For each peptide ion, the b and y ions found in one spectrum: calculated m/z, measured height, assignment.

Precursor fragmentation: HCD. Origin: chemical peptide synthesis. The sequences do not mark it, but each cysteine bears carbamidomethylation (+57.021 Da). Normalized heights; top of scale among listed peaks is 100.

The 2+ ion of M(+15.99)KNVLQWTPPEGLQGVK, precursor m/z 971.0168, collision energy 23
147.113[3] = y1,
276.138[5] = b2,
303.203[5] = y3,
390.181[5] = b3,
431.261[4] = y4,
489.249[10] = b4,
601.367[8] = y6,
602.333[14] = b5,
730.392[15] = b6,
827.462[4] = y8,
897.964[9] = b16^2+,
916.471[25] = b7,
924.515[100] = y9,
1017.519[50] = b8,
1025.563[31] = y10,
1211.642[27] = y11,
1339.700[20] = y12,
1452.785[17] = y13,
1551.853[5] = y14,
1638.831[4] = b14,
1665.896[7] = y15

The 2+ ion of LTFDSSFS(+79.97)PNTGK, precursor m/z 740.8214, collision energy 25
147.113[8] = y1,
204.134[24] = y2,
215.139[100] = b2,
305.182[16] = y3,
419.225[3] = y4,
477.234[48] = b4,
502.708[9] = y9^2+,
516.278[81] = y5,
564.266[13] = b5,
633.756[89] = y11^2+,
651.298[11] = b6,
683.276[54] = y6,
684.279[41] = y12^2+,
798.367[4] = b7,
830.344[45] = y7,
917.376[60] = y8,
1004.408[82] = y9,
1119.435[75] = y10,
1266.504[93] = y11,
1367.552[13] = y12

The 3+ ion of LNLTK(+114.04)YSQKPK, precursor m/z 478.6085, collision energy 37
147.113[19] = y1,
228.134[58] = b2,
244.166[100] = y2,
294.179[1] = y5^2+,
341.218[3] = b3,
372.261[26] = y3,
375.711[1] = y6^2+,
442.266[1] = b4,
496.780[14] = y7^2+,
500.319[9] = y4,
547.304[20] = y8^2+,
587.351[50] = y5,
595.830[2] = b9^2+,
603.846[9] = y9^2+,
644.356[1] = b10^2+,
660.867[4] = y10^2+,
750.414[62] = y6,
992.552[12] = y7,
1093.600[12] = y8

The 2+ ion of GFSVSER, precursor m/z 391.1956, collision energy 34
175.119[35] = y1,
205.097[17] = b2,
292.129[4] = b3,
304.162[5] = y2,
391.198[60] = b4,
490.262[25] = y4,
577.294[100] = y5

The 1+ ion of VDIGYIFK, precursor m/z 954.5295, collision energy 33
147.113[22] = y1,
215.103[10] = b2,
294.181[82] = y2,
328.187[15] = b3,
385.208[50] = b4,
407.265[57] = y3,
548.271[100] = b5,
570.329[28] = y4,
627.350[34] = y5,
661.356[23] = b6,
740.434[82] = y6,
808.424[4] = b7,
855.461[11] = y7

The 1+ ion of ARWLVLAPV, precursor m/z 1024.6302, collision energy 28
228.146[16] = b2,
414.225[13] = b3,
527.309[13] = b4,
626.377[30] = b5,
739.461[48] = b6,
810.498[100] = b7

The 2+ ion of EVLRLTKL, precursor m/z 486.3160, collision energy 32
132.102[100] = y1,
229.118[8] = b2,
260.197[15] = y2,
420.769[10] = b7^2+,
421.795[4] = y7^2+,
498.303[9] = b4,
611.388[8] = b5,
630.430[7] = y5,
712.435[21] = b6,
743.514[27] = y6,
842.582[4] = y7

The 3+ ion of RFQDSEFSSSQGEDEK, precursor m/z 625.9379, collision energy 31
147.113[5] = y1,
274.135[1] = b4^2+,
276.155[11] = y2,
304.177[2] = b2,
317.651[1] = b5^2+,
382.172[1] = b6^2+,
391.182[10] = y3,
432.235[6] = b3,
455.706[4] = b7^2+,
499.222[5] = b8^2+,
520.225[4] = y4,
547.262[20] = b4,
577.246[40] = y5,
634.294[18] = b5,
705.305[10] = y6,
763.337[100] = b6,
792.337[25] = y7,
879.369[32] = y8,
910.405[28] = b7,
966.401[25] = y9,
997.437[9] = b8,
1084.469[1] = b9,
1113.469[6] = y10

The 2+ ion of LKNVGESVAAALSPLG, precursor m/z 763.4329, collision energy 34
189.123[12] = y2,
242.186[4] = b2,
286.176[100] = y3,
356.229[3] = b3,
373.208[20] = y4,
414.235[2] = b8^2+,
449.753[2] = b9^2+,
455.298[3] = b4,
485.272[2] = b10^2+,
520.790[2] = b11^2+,
641.362[4] = b6,
669.375[2] = b14^2+,
728.394[3] = b7,
827.462[5] = b8,
898.499[5] = b9,
969.536[7] = b10,
1040.573[11] = b11,
1153.658[5] = b12,
1240.690[8] = b13

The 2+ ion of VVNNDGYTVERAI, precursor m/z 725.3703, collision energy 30
199.144[56] = b2,
203.139[6] = y2,
313.187[22] = b3,
359.240[25] = y3,
488.283[51] = y4,
542.257[14] = b5,
587.351[35] = y5,
688.399[100] = y6,
851.462[28] = y7,
908.484[97] = y8,
1023.511[51] = y9,
1137.553[44] = y10,
1251.596[99] = y11

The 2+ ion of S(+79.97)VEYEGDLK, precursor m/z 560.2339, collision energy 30
147.113[20] = y1,
260.197[44] = y2,
267.074[5] = b2,
375.224[2] = y3,
396.117[6] = b3,
427.201[3] = y7^2+,
432.245[30] = y4,
561.288[35] = y5,
724.351[100] = y6,
853.394[92] = y7,
952.462[10] = y8

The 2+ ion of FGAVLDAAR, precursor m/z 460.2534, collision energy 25
175.119[5] = y1,
205.097[84] = b2,
246.156[3] = y2,
273.156[3] = y5^2+,
276.134[97] = b3,
317.193[23] = y3,
322.690[4] = y6^2+,
358.208[3] = y7^2+,
375.203[17] = b4,
432.220[45] = y4,
488.287[3] = b5,
545.304[100] = y5,
644.373[38] = y6,
715.410[26] = y7,
772.431[35] = y8